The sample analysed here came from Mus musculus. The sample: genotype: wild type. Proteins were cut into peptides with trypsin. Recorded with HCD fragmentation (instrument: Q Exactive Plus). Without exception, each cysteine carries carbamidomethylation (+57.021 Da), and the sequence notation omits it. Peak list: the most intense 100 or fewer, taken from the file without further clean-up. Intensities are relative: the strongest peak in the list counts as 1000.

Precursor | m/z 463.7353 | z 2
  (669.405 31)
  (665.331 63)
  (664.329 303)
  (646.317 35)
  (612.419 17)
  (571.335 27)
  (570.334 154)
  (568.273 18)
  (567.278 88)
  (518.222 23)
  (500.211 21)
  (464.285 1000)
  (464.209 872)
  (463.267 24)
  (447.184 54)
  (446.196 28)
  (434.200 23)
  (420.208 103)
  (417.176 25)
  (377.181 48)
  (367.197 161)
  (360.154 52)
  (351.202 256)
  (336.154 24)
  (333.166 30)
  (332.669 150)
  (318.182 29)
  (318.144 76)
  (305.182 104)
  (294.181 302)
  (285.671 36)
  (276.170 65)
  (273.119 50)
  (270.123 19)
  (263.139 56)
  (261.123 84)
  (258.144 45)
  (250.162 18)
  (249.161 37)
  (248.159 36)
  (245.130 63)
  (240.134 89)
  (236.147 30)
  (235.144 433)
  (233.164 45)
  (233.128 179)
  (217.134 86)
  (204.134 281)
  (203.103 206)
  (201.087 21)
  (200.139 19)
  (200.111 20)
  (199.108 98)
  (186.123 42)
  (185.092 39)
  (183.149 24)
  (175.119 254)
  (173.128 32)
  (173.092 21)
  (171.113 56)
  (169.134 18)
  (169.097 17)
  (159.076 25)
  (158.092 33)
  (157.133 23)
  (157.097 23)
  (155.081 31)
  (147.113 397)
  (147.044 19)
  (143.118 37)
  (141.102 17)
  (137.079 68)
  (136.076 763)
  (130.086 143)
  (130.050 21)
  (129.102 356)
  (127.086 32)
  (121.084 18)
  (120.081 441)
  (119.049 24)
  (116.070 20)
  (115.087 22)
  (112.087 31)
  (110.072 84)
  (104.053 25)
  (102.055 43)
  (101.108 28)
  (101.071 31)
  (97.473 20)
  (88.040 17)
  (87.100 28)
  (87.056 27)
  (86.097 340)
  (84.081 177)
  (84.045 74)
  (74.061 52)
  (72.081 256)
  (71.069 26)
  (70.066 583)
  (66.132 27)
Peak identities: y1 at 147.113, y2 at 248.159, y3 at 305.182, y4 at 420.208, y5 at 567.278, y6 at 664.329, y6++ at 332.669, b2 at 263.139, y1-H2O at 129.102, y1-NH3 at 130.086, y6-H2O at 646.317, b2-H2O at 245.130, a2 at 235.144, internal GT at 159.076, internal PFN[Deamidated] at 360.154, internal PFN[Deamidated]G at 417.176, internal PFN[Deamidated]GT at 518.222, imm. P at 70.066, imm. V at 72.081, imm. T at 74.061, imm. K-NH3 at 84.081, imm. K at 101.108, imm. F at 120.081, imm. Y at 136.076, imm. P isotope at 71.069, imm. F isotope at 121.084, imm. Y isotope at 137.079, a2 isotope at 236.147, y6 isotope at 665.331
Candidates, best first: {"YVPFN[Deamidated]GTK": "secure"}
Matched intensity: 44% | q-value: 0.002 | Source protein: Neurofascin (Nfasc, Q810U3) | Location: 862-869 | Protein's organism: Mus musculus | Observed mass: 925.456 Da | Order not fixed by the main ion series: Y1-V2